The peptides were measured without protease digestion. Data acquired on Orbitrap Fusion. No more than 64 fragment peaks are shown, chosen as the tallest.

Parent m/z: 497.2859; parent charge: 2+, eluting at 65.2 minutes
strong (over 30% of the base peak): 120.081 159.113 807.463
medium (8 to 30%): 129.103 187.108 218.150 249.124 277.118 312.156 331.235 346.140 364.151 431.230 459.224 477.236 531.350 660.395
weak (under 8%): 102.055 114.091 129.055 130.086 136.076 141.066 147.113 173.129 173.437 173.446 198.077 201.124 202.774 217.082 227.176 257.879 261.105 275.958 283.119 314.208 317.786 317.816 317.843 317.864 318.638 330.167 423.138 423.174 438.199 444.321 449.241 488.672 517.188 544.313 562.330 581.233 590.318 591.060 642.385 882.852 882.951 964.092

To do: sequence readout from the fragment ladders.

Given a precursor m/z of 497.2859 and a charge of 2+, the neutral mass equals 992.557 Da.

y series, C-terminal residue first, counted from water plus a proton (19.018):
y1 147.113: +128.095 = K
y2 218.150: +71.037 = A
y3 331.235: +113.085 = L/I
y4 444.321: +113.086 = L/I
y5 531.350: +87.029 = S
y6 660.395: +129.045 = E
y7 807.463: +147.068 = F
Gap between the last y ion and the whole peptide (MH+): 186.10 = a gap (could be S + V, in either order)

Together the steps give {186.10}FESLLAK, with each open stretch written as its mass. L = Leu or Ile.

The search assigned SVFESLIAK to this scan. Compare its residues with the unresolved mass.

SV accounts for the 186.10 gap (calc. 186.100).
Its calculated mass is 992.554 Da, and the precursor gives 992.557.

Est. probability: 99%
Assigned peaks: 147.11 [y1], 218.15 [y2], 331.24 [y3], 444.32 [y4], 531.35 [y5], 660.40 [y6], 807.46 [y7], 187.11 [b2], 129.10 [y1-H2O], 130.09 [y1-NH3], 201.12 [y2-NH3], 314.21 [y3-NH3], 642.39 [y6-H2O], 159.11 [a2], 217.08 [int. ES], 227.18 [int. LI], 249.12 [int. FE-CO], 277.12 [int. FE], 312.16 [int. ESL-H2O], 330.17 [int. ESL], 346.14 [int. FES-H2O], 364.15 [int. FES], 477.24 [int. FESL], 102.06 [immonium E], 120.08 [immonium F]